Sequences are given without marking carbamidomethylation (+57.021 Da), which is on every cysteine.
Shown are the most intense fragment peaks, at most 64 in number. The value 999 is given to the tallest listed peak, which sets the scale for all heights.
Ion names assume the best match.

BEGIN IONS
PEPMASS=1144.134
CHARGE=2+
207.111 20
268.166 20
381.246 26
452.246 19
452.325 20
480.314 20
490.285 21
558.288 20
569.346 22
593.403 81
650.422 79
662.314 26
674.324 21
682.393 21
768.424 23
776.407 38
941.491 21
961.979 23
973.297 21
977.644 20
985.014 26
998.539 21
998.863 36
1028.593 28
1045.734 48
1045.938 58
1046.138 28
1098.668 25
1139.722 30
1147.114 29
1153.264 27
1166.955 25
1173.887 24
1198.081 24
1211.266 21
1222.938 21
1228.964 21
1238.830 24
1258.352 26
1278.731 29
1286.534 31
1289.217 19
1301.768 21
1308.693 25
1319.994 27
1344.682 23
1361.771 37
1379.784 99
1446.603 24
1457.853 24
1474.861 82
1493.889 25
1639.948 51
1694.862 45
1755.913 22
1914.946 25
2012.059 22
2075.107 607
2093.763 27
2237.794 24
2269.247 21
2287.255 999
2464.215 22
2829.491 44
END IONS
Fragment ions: int(LPG) 268.17, int(LPGL) 381.25, a5 452.33, b5 480.31, y4 490.29, b6 593.40, b7 650.42, y15 1694.86, y19 2075.11, prec 2287.26
Candidate sequences: {"VLPGLLGPLQITM[Oxidation]GDIYTELK": "good, 90%"}
Modified residues: oxidation on M13
Elemental formula: C105H175N23O31S
Theoretical neutral mass: 2286.2545 Da
From protein: Putative RNA polymerase II subunit B1 CTD phosphatase Rpap2 (Rpap2, Q8VC34)
Organism: Mus musculus
Neutral mass: 2286.253 Da
Order not shown by the fragments: V1-L2, P3-L5, P8-Y17, T18-K21

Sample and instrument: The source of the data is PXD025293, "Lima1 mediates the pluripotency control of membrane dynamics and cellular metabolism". Organism: Mus musculus. Experimental condition: treatment: proximity-dependent biotinylation of Lima1 interactors; extract: anti-biotin antibody enrichment of biotinylated peptides. Digestion: trypsin. Data acquired on timsTOF Pro. The peak lists were processed by MaxQuant, which moves fragments of known charge to their 1+ m/z.